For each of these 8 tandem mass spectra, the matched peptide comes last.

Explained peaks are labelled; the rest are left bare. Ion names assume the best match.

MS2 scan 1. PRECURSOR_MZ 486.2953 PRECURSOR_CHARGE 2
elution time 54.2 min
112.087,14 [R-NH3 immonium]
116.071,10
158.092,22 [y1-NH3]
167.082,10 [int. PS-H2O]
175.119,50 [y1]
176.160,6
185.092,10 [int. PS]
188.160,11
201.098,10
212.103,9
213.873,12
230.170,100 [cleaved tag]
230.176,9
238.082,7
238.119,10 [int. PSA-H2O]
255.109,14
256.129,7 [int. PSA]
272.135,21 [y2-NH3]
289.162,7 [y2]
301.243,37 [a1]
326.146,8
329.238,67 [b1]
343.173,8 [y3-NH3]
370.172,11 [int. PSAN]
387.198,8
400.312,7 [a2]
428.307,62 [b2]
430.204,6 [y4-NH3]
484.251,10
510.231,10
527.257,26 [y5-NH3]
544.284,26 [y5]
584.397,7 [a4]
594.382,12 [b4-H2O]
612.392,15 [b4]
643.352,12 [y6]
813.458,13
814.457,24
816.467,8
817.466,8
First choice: (+229.16)-VVPSANR
Reliability: 0.99
Competing matches: n/a
Chemical formula: C39[13C]4H75N12[15N]O12; Order not fixed by the main ion series: P3-S4

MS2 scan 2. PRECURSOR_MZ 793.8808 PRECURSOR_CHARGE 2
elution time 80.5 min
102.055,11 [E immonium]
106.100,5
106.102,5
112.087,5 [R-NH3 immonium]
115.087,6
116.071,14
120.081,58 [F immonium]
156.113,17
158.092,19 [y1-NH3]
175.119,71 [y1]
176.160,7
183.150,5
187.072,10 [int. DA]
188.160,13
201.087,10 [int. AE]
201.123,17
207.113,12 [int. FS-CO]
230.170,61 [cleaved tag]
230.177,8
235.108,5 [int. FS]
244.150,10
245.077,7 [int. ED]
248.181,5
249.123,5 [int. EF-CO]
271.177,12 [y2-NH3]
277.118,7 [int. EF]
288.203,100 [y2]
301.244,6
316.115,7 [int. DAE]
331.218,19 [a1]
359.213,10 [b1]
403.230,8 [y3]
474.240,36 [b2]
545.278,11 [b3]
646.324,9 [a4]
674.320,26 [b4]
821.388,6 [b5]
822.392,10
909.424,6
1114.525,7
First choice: (+229.16)-EDAEFSFEDLR
Reliability: 0.99
Competing matches: n/a
Chemical formula: C67[13C]4H104N15[15N]O25; Protein match: Histone-lysine N-methyltransferase E(z) (E(z), P42124); Order not fixed by the main ion series: S6-E8

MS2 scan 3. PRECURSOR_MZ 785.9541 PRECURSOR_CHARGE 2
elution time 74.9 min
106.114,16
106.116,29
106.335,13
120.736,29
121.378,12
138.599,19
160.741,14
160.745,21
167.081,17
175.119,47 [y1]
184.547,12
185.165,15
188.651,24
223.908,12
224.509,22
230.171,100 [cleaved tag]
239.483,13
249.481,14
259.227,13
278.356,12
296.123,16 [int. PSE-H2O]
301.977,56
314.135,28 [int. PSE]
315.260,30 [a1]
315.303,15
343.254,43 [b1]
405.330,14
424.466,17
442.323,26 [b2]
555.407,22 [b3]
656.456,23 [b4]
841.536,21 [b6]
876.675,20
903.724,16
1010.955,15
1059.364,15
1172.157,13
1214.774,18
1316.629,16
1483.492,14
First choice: (+229.16)-LVITANPSEIER
Reliability: 0.99
Competing matches: n/a
Chemical formula: C66[13C]4H120N17[15N]O22; Order not fixed by the main ion series: A5-N6, P7-E11

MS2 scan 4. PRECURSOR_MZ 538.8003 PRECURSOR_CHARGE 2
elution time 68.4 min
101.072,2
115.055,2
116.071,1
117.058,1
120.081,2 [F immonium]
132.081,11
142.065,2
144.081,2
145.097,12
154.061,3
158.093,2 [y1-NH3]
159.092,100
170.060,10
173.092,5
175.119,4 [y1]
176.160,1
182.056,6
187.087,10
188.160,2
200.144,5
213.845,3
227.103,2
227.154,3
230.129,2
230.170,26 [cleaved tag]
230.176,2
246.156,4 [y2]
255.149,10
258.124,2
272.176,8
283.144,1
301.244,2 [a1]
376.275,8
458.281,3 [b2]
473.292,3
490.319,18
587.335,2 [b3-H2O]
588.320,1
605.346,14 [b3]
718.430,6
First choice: (+229.16)-VEFPEAR
Reliability: 0.90
Competing matches: n/a
Chemical formula: C46[13C]4H78N11[15N]O14; Protein match: RE57120p (Dmel\CG10465, Q7JZ62); Order not fixed by the main ion series: V1-E2, P4-E5

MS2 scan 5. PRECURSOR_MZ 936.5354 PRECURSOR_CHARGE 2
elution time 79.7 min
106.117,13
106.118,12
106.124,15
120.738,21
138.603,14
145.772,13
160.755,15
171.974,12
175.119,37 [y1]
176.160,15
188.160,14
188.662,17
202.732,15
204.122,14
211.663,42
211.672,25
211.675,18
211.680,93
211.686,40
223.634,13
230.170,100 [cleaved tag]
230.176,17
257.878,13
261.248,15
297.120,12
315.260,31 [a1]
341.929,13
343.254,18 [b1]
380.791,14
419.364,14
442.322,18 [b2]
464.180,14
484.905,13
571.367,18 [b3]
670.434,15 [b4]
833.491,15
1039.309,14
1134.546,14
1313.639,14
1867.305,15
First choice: (+229.16)-IVEVNETEQTLLVR
Reliability: 0.90
Competing matches: n/a
Chemical formula: C79[13C]4H143N20[15N]O27; Protein match: Protein MBD-R2 (MBD-R2, Q9VGA4); Order not fixed by the main ion series: N5-V13

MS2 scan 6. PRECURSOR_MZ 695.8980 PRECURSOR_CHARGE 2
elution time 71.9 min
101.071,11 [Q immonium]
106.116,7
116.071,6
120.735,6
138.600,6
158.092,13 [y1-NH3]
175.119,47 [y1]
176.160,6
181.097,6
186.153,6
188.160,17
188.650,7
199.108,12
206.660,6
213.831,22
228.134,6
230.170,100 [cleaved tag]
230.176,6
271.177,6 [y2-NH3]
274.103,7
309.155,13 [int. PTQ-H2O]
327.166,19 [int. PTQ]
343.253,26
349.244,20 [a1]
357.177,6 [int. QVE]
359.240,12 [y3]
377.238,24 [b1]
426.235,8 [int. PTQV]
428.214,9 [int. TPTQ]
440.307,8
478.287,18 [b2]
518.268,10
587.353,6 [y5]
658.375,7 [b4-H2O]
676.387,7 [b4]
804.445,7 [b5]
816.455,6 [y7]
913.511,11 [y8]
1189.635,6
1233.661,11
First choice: (+229.16)-FTPTQVEAIR
Reliability: 0.99
Competing matches: n/a
Chemical formula: C60[13C]4H104N15[15N]O18; Protein match: RNA helicase aquarius (salsa, Q7KSN8); Order not fixed by the main ion series: V6-E7, A8-I9

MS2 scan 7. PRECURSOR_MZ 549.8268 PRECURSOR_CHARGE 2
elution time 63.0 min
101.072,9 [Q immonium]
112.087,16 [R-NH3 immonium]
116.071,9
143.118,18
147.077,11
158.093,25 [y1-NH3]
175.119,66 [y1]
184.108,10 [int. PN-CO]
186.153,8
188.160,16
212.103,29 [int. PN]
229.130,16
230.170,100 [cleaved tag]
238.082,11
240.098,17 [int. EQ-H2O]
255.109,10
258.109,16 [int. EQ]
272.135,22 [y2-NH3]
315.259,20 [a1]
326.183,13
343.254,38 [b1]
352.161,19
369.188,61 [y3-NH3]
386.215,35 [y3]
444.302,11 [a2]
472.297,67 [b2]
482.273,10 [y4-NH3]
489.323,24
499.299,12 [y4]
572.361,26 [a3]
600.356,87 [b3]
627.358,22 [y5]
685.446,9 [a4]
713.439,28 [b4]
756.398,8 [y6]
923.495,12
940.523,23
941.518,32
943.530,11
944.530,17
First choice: (+229.16)-LEQLPNR
Reliability: 0.99
Competing matches: n/a
Chemical formula: C45[13C]4H84N13[15N]O14; Order not fixed by the main ion series: P5-N6

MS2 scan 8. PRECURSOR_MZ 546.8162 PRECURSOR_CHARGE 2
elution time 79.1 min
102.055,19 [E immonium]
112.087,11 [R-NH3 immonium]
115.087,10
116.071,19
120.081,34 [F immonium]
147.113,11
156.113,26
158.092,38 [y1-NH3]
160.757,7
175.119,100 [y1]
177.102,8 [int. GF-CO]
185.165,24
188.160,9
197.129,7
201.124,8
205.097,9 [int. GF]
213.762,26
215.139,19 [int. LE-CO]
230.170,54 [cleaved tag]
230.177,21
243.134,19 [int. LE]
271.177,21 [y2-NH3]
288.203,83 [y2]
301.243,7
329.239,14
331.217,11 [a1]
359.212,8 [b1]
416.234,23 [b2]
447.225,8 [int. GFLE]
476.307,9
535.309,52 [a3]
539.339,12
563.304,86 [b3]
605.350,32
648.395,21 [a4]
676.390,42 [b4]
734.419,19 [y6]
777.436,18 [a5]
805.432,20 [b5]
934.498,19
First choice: (+229.16)-EGFLELR
Reliability: 0.99
Competing matches: n/a
Chemical formula: C47[13C]4H82N11[15N]O14; Protein match: NADH dehydrogenase [ubiquinone] 1 beta subcomplex subunit 11, mitochondrial (NP15.6, Q9V3L7); Order not fixed by the main ion series: none

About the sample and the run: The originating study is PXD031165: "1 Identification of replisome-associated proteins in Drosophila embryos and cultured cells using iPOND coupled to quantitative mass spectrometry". Sample: Drosophila melanogaster. The sample: material: whole embryos; time: 3-5 h after egg laying (post-MZT); extract: iPOND streptavidin pull-down of EdU-labelled nascent chromatin; multiplexed conditions: EdU pulse and thymidine chase replicates. The protease here was trypsin. Peptides were fragmented with HCD.